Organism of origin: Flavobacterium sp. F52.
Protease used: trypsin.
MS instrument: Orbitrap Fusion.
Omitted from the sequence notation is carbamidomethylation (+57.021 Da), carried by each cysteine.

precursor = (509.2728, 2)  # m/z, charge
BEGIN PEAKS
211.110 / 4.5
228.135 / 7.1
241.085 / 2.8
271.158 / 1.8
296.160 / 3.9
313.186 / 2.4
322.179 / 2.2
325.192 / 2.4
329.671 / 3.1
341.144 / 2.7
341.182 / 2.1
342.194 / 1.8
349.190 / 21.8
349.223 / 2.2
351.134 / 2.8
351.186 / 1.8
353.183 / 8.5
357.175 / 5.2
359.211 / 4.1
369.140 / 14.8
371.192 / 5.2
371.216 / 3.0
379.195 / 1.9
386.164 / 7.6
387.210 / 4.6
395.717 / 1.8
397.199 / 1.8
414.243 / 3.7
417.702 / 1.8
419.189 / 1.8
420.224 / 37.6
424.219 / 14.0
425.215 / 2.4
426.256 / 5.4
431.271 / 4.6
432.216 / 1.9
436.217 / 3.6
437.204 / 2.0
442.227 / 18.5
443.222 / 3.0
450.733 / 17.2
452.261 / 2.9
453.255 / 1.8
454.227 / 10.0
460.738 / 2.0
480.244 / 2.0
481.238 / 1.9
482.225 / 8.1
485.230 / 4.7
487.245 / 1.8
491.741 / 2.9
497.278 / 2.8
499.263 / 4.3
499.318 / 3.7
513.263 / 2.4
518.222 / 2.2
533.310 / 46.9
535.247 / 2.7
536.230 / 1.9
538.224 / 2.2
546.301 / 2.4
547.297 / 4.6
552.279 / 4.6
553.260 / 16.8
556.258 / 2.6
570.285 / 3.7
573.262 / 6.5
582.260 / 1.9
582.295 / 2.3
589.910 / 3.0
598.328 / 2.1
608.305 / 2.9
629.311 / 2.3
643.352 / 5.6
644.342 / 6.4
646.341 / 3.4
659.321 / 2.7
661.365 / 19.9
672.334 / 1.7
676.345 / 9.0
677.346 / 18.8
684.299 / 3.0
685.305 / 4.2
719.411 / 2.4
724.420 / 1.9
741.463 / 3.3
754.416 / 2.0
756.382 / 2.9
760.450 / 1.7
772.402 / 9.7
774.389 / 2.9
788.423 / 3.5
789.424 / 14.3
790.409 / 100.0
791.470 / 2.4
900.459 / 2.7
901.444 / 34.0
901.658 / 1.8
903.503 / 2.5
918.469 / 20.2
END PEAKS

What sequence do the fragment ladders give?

The precursor is at m/z 509.2728, its charge is 2+, and its neutral mass is 1016.531 Da.

y series, read from the C-terminus, beginning at water plus a proton (19.018):
y(n) 349.190: +330.172 = a gap, not read here
y(n) 420.224: +71.034 = A
y(n) 533.310: +113.086 = L/I
y(n) 661.365: +128.055 = Q
y(n) 790.409: +129.044 = E
y(n) 918.469: +128.060 = Q
The last y ion falls 99.07 short of MH+, which corresponds to V

The b-ion series, read from the N-terminus, with a start of 1.007 (one proton):
b2 228.135: +227.128 = a mass that would fit A + R, or L/I + N, or Q + V
b3 357.175: +129.040 = E
b4 485.230: +128.055 = Q
b5 598.328: +113.098 = L/I

Partial sequence: VQEQLA[330.172]. Read L as L or I.

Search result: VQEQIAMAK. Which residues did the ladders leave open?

MAK weighs 330.173, for the gap of 330.172.
Whole peptide: calculated 1016.532 Da, measured 1016.531.

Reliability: 99%
Peak identities:
211.110	b(2)-NH3
228.135	b(2)
313.186	internal QIA
349.190	y(3)
353.183	internal EQI-H2O
357.175	b(3)
371.192	internal EQI
386.164	internal QEQ
395.717	y(7)^2+
420.224	y(4)
442.227	internal EQIA
450.733	y(8)-H2O^2+
485.230	b(4)
533.310	y(5)
598.328	b(5)
644.342	y(6)-NH3
661.365	y(6)
772.402	y(7)-H2O
790.409	y(7)
900.459	y(8)-H2O
901.444	y(8)-NH3
918.469	y(8)